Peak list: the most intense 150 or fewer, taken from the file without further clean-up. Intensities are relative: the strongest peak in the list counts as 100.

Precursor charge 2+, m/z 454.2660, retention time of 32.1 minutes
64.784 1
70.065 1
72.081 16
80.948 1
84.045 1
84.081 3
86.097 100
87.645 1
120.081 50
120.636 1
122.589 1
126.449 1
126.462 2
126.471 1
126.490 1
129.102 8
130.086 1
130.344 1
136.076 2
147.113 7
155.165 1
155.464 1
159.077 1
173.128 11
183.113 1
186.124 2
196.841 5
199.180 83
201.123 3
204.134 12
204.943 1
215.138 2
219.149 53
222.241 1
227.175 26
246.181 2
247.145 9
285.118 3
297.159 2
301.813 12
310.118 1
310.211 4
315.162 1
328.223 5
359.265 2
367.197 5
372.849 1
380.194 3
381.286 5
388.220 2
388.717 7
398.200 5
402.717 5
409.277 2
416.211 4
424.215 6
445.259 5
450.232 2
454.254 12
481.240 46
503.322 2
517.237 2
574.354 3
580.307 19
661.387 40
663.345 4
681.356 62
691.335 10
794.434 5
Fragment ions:
72.081 immonium V
84.081 immonium K-NH3
86.097 immonium L/I
129.102 y1-H2O
130.086 y1-NH3
136.076 immonium Y
147.113 y1
173.128 internal-TV-CO
183.113 internal-TV-H2O
186.124 y2-H2O
199.180 a2
201.123 internal-TV
204.134 y2
215.138 internal-LT
227.175 b2
310.211 b3-H2O
328.223 b3
367.197 y3
388.717 y8-H2O^2
409.277 b4-H2O
424.215 y4
445.259 prec-H2O^2
481.240 y5
580.307 y6
663.345 y7-H2O
681.356 y7
794.434 y8
ID: LLTVGGYGK (0.99)
Molecular formula: C42H70N10O12; Theoretical neutral mass: 906.5175 Da; Precursor mass error: -0.0 ppm; Protein's organism: Sordaria macrospora; Residues whose order the peaks leave open: none

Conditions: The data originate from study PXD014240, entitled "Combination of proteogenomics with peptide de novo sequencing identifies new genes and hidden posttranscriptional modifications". This sample is of Sordaria macrospora origin. The sample: strain: R19027 (wild type); genotype: wild type; genome: PRJNA391581; material: mycelium; time: 7 days; medium: BMM liquid medium; method: trypsin digestion, pH 8. Digestion protease: trypsin.